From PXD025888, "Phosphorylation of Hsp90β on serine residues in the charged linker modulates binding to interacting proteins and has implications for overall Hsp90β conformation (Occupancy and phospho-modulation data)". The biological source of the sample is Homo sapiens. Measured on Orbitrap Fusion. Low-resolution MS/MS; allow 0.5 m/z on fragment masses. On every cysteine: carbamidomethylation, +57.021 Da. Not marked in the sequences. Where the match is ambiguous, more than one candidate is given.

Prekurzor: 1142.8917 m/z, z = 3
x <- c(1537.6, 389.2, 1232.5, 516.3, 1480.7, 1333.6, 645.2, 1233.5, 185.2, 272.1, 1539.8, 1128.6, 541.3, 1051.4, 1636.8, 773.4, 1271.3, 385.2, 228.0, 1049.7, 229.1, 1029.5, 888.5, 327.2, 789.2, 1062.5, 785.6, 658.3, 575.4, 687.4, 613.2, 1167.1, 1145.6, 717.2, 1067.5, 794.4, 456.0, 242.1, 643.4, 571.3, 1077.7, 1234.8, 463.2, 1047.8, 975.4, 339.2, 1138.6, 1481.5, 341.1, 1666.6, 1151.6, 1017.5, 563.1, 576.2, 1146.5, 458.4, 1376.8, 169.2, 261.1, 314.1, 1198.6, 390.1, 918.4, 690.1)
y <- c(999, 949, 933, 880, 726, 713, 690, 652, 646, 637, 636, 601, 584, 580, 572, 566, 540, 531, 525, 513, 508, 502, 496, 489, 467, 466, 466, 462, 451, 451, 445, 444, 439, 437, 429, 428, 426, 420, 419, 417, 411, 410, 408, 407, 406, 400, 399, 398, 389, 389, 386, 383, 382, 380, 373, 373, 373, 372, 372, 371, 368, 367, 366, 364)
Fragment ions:
y1: 185.2
y2: 272.1
y3: 385.2
y4: 516.3
y5: 645.2
y6: 773.4
y7: 888.5
y8: 1017.5
y9: 1145.6
y10: 1232.5
y11: 1333.6
y12: 1480.7
y13: 1537.6
y14: 1666.6
y19++: 1062.5
b2: 261.1
b3: 389.2
b5: 575.4
b21++: 1047.8
y9 iso1: 1146.5
y10 iso1: 1233.5
Shortlist:
#1 LFQVSTLDAALSGTLSGVEGFTSQEDQEMLSR[Label:13C(6)15N(4)] | 99%
PTMs: a heavy SILAC label on R32
Error: -0.1 ppm
Bond coverage: 18 of 31
Taxon: Homo sapiens
Precursor neutral mass: 3425.653 Da